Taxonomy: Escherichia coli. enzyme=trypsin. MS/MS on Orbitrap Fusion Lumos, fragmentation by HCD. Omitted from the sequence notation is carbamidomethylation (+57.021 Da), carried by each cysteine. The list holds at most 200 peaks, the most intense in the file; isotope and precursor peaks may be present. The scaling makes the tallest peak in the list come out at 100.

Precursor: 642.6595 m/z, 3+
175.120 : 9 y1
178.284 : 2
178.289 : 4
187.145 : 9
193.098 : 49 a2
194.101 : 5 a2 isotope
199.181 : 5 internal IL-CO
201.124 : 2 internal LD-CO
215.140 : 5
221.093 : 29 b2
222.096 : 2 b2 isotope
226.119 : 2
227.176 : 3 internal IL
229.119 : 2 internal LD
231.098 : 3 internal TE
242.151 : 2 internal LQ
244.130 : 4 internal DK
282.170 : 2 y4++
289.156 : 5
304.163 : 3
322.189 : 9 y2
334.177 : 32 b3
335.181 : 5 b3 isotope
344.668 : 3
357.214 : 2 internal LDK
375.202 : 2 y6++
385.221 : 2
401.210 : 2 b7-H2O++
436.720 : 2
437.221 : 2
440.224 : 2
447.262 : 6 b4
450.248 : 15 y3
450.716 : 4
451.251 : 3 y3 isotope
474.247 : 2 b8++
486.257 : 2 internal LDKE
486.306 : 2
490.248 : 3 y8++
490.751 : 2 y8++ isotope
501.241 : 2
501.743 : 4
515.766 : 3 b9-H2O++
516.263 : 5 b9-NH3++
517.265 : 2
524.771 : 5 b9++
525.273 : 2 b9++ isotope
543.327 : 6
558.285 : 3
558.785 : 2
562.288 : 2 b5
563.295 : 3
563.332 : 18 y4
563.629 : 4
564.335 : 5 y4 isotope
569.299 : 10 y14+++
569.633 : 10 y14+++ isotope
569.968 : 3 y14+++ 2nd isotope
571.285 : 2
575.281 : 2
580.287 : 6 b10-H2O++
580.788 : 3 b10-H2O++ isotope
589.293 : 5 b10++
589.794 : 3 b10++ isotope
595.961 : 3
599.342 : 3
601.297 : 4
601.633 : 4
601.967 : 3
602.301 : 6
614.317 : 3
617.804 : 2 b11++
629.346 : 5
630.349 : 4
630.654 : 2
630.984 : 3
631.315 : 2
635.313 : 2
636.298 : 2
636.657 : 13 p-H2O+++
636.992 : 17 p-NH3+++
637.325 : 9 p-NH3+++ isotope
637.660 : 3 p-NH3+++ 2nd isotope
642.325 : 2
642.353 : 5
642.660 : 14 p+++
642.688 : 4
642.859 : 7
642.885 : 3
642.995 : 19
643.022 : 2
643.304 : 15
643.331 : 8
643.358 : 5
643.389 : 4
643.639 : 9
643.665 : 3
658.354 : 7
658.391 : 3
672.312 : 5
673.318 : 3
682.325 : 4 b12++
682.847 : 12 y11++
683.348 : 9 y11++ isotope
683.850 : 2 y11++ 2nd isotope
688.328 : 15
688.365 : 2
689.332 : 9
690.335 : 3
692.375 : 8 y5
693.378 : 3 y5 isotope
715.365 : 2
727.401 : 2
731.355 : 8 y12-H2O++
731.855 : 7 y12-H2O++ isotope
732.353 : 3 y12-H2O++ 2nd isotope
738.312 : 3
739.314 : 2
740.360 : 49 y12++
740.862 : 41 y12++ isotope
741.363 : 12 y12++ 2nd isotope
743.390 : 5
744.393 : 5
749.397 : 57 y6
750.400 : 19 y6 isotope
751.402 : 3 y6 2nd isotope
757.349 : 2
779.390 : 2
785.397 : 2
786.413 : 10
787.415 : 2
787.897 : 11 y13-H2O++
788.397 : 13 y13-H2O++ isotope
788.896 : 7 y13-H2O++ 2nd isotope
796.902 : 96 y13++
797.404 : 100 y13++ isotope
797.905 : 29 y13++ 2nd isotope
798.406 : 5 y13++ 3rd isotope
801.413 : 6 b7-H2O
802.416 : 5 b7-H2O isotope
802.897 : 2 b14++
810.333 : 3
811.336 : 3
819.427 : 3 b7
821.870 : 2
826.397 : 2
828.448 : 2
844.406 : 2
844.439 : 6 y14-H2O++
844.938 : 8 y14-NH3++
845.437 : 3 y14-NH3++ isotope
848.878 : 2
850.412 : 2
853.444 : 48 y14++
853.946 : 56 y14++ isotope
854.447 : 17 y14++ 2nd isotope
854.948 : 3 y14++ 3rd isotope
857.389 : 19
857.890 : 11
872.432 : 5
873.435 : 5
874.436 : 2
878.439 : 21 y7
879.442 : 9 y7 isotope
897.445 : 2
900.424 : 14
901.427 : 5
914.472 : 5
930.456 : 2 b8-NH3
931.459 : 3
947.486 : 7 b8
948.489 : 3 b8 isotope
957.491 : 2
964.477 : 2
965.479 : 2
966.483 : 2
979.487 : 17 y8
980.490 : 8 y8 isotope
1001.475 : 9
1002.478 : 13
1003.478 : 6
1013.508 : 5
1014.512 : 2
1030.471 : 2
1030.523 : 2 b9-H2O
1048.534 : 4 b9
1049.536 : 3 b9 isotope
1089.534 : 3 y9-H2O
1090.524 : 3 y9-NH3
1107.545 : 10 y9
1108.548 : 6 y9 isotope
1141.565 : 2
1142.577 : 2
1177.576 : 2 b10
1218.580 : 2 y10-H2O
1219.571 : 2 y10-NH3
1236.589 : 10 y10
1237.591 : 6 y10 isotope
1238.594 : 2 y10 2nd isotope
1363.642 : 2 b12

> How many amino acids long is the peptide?
Number of residues: 16.

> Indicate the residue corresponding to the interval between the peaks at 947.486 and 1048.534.
The residue matching the gap of 101.048 is threonine (T), residue mass 101.048.

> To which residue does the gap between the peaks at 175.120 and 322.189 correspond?
A gap of 147.069 fits phenylalanine (F), residue mass 147.068.

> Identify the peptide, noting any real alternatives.
GYILDKEQTEGELQFR, secure
Probably mixed in: NHGYTVLDIQQDGPTIR (3+), giving y4 486.31, y5 543.33, y6 658.35, b6 672.31, b7 785.40, y7 786.41, b8 900.42, y8 914.47, b9 1013.51, b10 1141.57, y10 1142.58